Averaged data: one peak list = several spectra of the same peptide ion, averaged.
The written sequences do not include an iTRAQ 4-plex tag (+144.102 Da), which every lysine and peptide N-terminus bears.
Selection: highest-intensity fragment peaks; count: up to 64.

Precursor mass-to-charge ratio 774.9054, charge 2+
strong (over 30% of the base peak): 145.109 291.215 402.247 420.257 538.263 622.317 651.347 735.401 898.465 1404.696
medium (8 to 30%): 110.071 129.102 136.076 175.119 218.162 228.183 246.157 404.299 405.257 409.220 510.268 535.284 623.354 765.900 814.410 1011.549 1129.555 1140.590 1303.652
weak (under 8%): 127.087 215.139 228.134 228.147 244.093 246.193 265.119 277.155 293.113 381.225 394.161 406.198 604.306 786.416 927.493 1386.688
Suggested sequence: TYELYLSDEK (prob. 0.99)
Chemical formula: C65[13C]6H109N13[15N]2O23
Intensity explained: 85%
Bond coverage: 9 of 9
Order taken from the database: none
Interpreted peaks: 538.263 b3, 420.257 y2, 291.215 y1, 651.347 b4, 622.317 y4, 898.465 y6, 735.401 y5, 402.247 y2-H2O, 145.109 intact tag, 246.157 b1, 814.410 b5, 1011.549 y7, 136.076 Imm-Y, 218.162 a1, 510.268 a3, 535.284 y3, 1303.652 y9, 1140.590 y8, 765.900 parent-H2O²⁺, 409.220 b2, 623.354 a4, 1129.555 b8, 927.493 b6, 786.416 a5, 293.113 int YE, 265.119 int YE-CO, 406.198 int YEL, 381.225 a2, 277.155 int LY, 604.306 y4-H2O

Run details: Species: Plasmodium falciparum. Fragmentation mode: HCD.